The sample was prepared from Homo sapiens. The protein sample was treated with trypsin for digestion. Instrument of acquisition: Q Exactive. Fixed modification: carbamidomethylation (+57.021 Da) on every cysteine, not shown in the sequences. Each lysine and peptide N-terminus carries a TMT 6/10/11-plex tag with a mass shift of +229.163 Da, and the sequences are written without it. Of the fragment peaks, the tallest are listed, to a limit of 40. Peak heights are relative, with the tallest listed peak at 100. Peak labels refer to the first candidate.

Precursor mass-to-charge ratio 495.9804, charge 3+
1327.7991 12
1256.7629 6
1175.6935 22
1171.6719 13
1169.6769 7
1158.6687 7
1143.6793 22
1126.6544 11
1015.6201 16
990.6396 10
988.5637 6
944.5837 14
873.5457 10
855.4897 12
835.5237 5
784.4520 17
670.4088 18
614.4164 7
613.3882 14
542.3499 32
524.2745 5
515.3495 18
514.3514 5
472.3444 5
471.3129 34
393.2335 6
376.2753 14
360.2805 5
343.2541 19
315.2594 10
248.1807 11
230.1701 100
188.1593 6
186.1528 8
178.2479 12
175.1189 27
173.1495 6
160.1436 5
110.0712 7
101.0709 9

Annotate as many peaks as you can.
101.07  Q immonium
175.12  y(1)
230.17  tag ion
315.26  a(1)
343.25  b(1)
471.31  b(2)
514.35  a(3)
515.35  y(2)-NH3
542.35  b(3)
613.39  b(4)
614.42  y(3)-NH3
670.41  b(5)
784.45  b(6)
855.49  b(7)
873.55  y(6)
944.58  y(7)
1015.62  y(8)
1126.65  y(9)-NH3
1143.68  y(9)

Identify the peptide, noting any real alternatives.
LQAAGNAVKR (99%)